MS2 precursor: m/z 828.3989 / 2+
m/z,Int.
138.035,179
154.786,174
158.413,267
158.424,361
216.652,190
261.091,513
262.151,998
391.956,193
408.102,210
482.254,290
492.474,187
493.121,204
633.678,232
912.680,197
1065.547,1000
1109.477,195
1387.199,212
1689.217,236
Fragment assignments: 262.15 y2 +SR | 1065.55 y10 | 261.09 b2 +ME
Peptide: METTQTSTIASKDSR
Certainty: 60%
Could also be: another sequence or form (40%)
Measured neutral mass: 1654.783 Da

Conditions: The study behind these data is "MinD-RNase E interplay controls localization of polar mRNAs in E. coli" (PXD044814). Species of origin: Escherichia coli. Minicells purified and lysed; anti-GFP pull-down of MS2-GFP-bound mRNA-protein complexes; on-bead trypsin digestion, C18 stage tips; nano-UPLC (Easy-nLC1000) 240-min gradient on Q Exactive Plus, HCD; MaxQuant/Perseus analysis. The sample: strain: chi1488 (minicell-producing); material: minicells (cell poles); extract: anti-GFP pull-down of MS2-GFP-bound RNA, on-bead tryptic digest. Proteolysis was carried out with trypsin. These spectra were measured on Q Exactive Plus. Note that fragments of known charge are reported as if singly charged.